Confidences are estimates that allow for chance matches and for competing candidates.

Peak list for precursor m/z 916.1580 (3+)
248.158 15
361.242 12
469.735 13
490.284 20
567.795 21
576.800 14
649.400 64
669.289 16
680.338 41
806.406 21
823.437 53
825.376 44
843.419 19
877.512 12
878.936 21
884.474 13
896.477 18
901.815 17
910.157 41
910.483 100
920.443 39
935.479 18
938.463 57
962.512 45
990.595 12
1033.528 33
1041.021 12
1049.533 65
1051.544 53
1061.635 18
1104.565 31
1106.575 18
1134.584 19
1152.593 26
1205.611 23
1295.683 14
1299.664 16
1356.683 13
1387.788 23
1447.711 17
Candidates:
  RPVINAGDGVGEH[Carbamidomethyl]PTQALLDIFTIR: speculative
  RPVINAGDGVGE[Carbamidomethyl]HPTQALLDIFTIR: speculative
The peaks do not settle the modification site.
Precursor neutral mass: 2745.452 Da
Assignments, taking the likeliest candidate:
248.158 15 none
361.242 12 none
469.735 13 none
490.284 20 none
567.795 21 none
576.800 14 none
649.400 64 y5
669.289 16 none
680.338 41 b13²⁺
806.406 21 b8-NH3
823.437 53 b8
825.376 44 none
843.419 19 b16²⁺
877.512 12 y7
878.936 21 b17²⁺
884.474 13 y15²⁺
896.477 18 none
901.815 17 none
910.157 41 parent-H2O³⁺
910.483 100 parent-NH3³⁺
920.443 39 none
935.479 18 b18²⁺
938.463 57 none
962.512 45 y17²⁺
990.595 12 y8
1033.528 33 none
1041.021 12 b20-NH3²⁺
1049.533 65 b20²⁺
1051.544 53 none
1061.635 18 y9
1104.565 31 none
1106.575 18 none
1134.584 19 none
1152.593 26 none
1205.611 23 none
1295.683 14 y24²⁺
1299.664 16 none
1356.683 13 none
1387.788 23 y12
1447.711 17 none

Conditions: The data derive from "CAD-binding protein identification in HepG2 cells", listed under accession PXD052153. Sample source (organism): Homo sapiens. The study asks how CAD (trifunctional carbamoyl-phosphate synthase, aspartate transcarbamoylase, dihydroorotase) promotes cancer cell proliferation. FLAG-tagged CAD was affinity-purified from stably expressing HepG2 cells, and co-purifying proteins were identified by tandem mass spectrometry. Sample conditions: strain: HepG2; material: cell lysate; genotype: stable expression of FLAG-tagged CAD; treatment: pull-down with bait FLAG-CAD; extract: anti-FLAG M2 affinity purification, on-bead tryptic digest. Proteins were proteolysed with trypsin. The spectra come from Q Exactive, and fragmentation was by HCD.